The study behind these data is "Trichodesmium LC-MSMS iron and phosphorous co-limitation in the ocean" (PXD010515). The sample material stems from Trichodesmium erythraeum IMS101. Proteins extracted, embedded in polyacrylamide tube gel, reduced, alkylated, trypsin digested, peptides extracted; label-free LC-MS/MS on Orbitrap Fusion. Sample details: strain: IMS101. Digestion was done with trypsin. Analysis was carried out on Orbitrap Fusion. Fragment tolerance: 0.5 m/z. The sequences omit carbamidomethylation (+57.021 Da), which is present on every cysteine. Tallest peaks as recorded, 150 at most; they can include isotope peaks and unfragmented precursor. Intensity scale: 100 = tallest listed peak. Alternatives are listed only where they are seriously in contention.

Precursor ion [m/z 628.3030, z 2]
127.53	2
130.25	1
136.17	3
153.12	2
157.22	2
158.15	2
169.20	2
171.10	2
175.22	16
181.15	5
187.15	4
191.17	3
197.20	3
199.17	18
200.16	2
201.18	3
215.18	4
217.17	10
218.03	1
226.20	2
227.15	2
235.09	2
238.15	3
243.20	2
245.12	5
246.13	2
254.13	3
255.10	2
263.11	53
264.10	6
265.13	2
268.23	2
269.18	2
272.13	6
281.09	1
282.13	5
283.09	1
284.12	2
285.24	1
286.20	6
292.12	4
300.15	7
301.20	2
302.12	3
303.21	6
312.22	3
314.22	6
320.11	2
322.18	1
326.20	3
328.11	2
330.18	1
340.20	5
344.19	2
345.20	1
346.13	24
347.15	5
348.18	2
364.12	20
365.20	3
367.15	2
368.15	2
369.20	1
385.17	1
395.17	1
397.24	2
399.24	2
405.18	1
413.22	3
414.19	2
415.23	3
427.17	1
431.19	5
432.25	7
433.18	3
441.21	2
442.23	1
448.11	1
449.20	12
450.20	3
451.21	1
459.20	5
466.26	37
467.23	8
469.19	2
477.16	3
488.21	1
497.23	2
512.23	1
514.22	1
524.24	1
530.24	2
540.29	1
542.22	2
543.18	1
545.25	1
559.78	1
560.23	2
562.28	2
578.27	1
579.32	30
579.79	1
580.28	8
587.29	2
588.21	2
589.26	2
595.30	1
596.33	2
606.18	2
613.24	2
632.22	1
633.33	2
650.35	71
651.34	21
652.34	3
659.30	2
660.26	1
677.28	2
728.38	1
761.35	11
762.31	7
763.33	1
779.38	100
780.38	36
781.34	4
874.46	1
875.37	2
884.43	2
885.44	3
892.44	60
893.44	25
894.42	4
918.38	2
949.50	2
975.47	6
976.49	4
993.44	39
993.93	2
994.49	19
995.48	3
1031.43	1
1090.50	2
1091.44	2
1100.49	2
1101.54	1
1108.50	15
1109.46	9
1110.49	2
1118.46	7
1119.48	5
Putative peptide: M[Oxidation]DTLEAIYQR (99%)
Mods: oxidation on M1
Calculated mass: 1254.5914 Da
Precursor mass error: +0.0 ppm
Share of listed intensity explained: 66%
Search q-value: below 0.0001
From protein: Nitroreductase (Tery_2657, Q111H3)
Position in protein: 1-10
Fragment ions: 136.17 [immonium Y] | 175.22 [y1] | 235.09 [a2] | 245.12 [b2-H2O] | 263.11 [b2] | 286.20 [y2-NH3] | 303.21 [y2] | 346.13 [b3-H2O] | 364.12 [b3] | 365.20 [b3+i] | 449.20 [a4 or y3-NH3] | 459.20 [b4-H2O] | 466.26 [y3] | 467.23 [y3+i] | 477.16 [b4] | 562.28 [y4-NH3] | 579.32 [y4] | 588.21 [b5-H2O] | 606.18 [b5] | 650.35 [y5] | 651.34 [y5+i] | 761.35 [y6-H2O] | 779.38 [y6] | 780.38 [y6+i] | 892.44 [y7] | 893.44 [y7+i] | 975.47 [y8-H2O] | 993.44 [y8] | 1090.50 [y9-H2O] | 1108.50 [y9] | 1109.46 [y9+i]